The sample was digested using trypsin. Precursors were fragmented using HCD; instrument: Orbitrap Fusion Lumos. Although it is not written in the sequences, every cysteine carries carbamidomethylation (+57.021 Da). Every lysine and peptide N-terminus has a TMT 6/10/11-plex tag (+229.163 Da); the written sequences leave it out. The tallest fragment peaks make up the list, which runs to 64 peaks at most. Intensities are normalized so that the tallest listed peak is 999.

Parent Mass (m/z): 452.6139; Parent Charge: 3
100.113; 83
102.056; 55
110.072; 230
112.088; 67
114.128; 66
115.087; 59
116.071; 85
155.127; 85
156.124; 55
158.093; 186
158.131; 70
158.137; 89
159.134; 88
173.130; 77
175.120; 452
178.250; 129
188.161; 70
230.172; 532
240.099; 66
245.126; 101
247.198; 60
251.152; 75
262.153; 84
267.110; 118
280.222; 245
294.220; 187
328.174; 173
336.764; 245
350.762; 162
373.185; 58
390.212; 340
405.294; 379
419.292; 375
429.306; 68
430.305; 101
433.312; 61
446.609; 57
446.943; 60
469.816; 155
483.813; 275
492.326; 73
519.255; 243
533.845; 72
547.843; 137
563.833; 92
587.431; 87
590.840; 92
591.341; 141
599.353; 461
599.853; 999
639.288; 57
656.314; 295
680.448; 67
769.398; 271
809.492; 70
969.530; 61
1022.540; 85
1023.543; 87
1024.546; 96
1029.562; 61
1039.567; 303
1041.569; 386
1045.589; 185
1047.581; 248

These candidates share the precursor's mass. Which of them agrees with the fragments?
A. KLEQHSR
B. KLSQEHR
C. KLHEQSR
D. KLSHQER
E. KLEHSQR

Final answer: C, KLHEQSR.

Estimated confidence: almost certain, 99%
Peak annotations:
102.056 imm. E
110.072 imm. H
112.088 imm. R-17
158.093 y1-17
175.120 y1
230.172 whole tag
245.126 y2-17
262.153 y2
294.220 b1(2+)
350.762 b2(2+)
373.185 y3-17
390.212 y3
419.292 b3(2+)
446.609 parent-18(3+)
446.943 parent-18(3+) M+1
483.813 b4(2+)
519.255 y4
547.843 b5(2+)
587.431 b1
639.288 y5-17
656.314 y5
769.398 y6